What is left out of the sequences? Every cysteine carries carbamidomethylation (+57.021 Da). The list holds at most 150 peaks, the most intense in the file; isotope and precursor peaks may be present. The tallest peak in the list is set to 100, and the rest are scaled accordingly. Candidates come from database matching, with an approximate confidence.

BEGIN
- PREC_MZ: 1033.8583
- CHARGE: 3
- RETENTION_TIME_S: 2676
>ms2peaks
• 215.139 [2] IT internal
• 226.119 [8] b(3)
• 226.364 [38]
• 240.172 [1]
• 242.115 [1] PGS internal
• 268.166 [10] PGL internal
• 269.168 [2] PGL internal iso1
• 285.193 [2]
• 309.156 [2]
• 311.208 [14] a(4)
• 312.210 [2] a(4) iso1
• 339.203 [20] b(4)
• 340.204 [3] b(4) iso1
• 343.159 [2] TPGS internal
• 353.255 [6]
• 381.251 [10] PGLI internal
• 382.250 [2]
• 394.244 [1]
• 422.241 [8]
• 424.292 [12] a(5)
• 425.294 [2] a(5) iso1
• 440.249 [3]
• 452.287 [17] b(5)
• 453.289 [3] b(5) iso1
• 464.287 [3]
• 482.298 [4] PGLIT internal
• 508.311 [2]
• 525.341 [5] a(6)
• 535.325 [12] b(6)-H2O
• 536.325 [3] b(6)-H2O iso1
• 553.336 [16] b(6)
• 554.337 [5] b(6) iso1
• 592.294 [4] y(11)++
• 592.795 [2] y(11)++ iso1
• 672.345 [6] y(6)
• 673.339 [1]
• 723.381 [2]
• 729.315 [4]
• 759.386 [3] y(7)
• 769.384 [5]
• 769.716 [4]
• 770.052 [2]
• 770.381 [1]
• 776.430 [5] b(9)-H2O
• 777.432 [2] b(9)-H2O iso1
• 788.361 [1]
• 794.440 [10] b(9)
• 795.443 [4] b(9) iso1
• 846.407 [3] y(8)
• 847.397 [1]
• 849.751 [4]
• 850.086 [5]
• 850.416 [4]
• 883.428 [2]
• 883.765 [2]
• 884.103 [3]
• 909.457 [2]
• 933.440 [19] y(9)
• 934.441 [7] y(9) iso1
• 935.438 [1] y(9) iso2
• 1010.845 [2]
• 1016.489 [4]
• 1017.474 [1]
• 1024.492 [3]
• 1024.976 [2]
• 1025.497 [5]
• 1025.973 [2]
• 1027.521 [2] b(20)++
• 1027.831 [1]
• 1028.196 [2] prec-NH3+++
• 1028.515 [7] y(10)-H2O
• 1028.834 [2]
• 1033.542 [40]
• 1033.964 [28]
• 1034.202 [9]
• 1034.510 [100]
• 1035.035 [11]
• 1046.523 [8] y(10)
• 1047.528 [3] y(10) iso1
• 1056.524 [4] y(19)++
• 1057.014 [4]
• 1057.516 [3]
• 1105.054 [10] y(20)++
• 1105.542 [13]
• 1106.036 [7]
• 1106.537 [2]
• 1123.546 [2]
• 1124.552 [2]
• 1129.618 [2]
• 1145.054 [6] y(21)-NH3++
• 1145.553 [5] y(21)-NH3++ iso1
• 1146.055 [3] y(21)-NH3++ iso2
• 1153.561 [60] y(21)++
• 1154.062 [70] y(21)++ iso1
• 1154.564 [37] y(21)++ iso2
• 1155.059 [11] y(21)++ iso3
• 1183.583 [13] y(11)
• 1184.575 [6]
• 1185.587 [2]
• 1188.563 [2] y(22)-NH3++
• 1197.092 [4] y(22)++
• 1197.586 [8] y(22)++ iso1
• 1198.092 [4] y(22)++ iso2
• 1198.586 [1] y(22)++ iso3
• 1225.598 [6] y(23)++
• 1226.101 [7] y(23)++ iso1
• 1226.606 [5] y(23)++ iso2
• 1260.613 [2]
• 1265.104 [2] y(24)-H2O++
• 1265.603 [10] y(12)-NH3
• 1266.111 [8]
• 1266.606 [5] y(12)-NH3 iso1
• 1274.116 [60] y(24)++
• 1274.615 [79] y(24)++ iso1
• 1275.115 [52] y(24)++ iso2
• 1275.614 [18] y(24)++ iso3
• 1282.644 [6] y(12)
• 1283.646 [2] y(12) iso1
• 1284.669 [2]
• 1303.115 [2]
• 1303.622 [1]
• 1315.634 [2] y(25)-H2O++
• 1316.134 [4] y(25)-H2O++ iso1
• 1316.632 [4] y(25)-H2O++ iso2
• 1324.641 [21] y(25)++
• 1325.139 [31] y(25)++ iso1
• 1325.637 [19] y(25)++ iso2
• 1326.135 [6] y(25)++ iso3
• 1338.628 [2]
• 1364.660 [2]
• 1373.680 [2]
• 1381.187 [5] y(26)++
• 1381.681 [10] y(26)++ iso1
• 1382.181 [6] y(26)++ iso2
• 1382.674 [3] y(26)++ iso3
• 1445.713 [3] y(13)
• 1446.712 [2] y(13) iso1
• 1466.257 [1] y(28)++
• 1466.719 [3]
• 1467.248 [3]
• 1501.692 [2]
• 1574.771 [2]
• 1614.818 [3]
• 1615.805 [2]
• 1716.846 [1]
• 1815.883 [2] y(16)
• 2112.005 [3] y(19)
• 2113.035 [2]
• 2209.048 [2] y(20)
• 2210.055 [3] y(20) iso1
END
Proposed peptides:
1. APGLITPGSPPPAQQNQYVHISSSPQNTGR: 0.99
Monoisotopic mass: 3098.5534 Da; Precursor mass error: -0.1 ppm; Bonds covered: 19 of 29; Protein: Ataxin-1 (ATXN1, P54253); Species: Homo sapiens; Order not shown by the fragments: A1-P2, P12-Q14, Q15-Q17, P25-R30

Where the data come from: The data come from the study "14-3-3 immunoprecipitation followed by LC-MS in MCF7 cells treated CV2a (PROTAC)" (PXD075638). Sample source (organism): Homo sapiens. Protein cleavage by trypsin. Fragmentation by HCD; spectra measured on Orbitrap Exploris 480.